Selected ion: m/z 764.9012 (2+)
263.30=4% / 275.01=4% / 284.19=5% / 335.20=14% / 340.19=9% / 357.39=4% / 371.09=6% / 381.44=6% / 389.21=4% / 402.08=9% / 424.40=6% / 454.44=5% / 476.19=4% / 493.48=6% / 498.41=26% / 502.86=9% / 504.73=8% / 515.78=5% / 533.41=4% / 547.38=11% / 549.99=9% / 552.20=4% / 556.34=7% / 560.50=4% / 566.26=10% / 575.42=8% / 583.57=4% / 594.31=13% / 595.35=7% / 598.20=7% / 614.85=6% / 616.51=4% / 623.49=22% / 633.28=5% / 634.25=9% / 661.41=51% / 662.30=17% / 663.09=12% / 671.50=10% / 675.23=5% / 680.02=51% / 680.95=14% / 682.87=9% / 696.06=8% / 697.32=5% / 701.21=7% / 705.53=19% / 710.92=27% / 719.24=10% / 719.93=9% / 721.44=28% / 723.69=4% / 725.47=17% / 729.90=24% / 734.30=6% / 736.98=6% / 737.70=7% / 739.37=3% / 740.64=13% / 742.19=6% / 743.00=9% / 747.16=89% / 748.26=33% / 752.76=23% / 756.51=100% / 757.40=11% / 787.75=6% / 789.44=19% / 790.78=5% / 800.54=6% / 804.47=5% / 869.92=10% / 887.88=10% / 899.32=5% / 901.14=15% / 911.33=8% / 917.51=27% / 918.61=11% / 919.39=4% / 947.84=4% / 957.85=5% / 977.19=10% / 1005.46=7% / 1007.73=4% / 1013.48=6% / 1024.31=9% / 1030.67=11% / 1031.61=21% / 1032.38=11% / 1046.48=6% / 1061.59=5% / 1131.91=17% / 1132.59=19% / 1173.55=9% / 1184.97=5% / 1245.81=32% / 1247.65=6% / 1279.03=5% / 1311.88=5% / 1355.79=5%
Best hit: GIINTLQKYYC[Carbamidomethyl]R
ID confidence: 99%
PTMs: carbamidomethylation on C11 | Molecular formula: C68H109N19O19S | Theoretical neutral mass: 1527.7868 Da | Matched intensity: 28% | Protein: Beta-defensin 103 (DEFB103A, P81534) | Residues: 23-34 | Residues whose order the peaks leave open: G1-I2, C11-R12
Explained peaks:
m/z 284.19: b3
m/z 335.20: y2
m/z 381.44: b4-NH3
m/z 498.41: y3
m/z 623.49: y9²⁺
m/z 661.41: y4
m/z 662.30: y4+i
m/z 680.02: y10²⁺
m/z 740.64: b7
m/z 789.44: y5
m/z 917.51: y6
m/z 918.61: y6+i
m/z 1030.67: y7
m/z 1031.61: b9
m/z 1131.91: y8
m/z 1245.81: y9

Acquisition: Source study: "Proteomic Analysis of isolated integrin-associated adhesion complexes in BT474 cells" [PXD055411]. Organism(s): Homo sapiens. The sample: strain: BT474; material: isolated integrin-associated adhesion complexes. MS/MS acquired on LTQ FT. Low-resolution MS/MS; allow 0.5 m/z on fragment masses.